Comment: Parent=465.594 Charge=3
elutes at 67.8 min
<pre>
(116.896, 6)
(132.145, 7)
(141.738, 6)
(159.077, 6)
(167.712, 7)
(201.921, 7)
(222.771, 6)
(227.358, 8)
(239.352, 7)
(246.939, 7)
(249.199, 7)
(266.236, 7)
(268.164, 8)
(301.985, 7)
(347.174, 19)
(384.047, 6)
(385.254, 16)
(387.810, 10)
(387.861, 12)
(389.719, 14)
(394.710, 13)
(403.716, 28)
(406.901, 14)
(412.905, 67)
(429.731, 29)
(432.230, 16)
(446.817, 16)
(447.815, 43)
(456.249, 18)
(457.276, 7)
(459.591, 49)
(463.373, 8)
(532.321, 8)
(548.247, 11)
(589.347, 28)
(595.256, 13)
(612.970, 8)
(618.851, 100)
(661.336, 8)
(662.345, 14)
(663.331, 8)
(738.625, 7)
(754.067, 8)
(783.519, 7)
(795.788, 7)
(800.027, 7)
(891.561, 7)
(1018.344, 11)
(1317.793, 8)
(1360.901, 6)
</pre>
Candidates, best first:
1. SAPRHGSLGFLPR, 90%
Theoretical neutral mass: 1393.7579 Da
Share of listed intensity explained: 47%
Bonds covered: 5 of 12
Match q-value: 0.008
Taxon: Homo sapiens
Residues whose order the peaks leave open: S1-A2, P3-S7, L11-R13
What each peak is:
- 618.851: y11++
- 412.905: y11+++
- 459.591: precursor-H2O+++
- 589.347: y5
- 403.716: b8++
- 347.174: b7++
- 385.254: y3
- 432.230: b9++
- 394.710: b8-H2O++
- 532.321: y4
- 159.077: b2

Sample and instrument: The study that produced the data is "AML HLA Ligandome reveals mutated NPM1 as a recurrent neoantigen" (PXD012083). Source species: Homo sapiens. Sample conditions: material: peripheral blood mononuclear cells; clinical group: acute myeloid leukemia; extract: HLA-bound peptides (immunoprecipitation). Peptides analyzed as is, no protease digest. Ions fragmented via CID.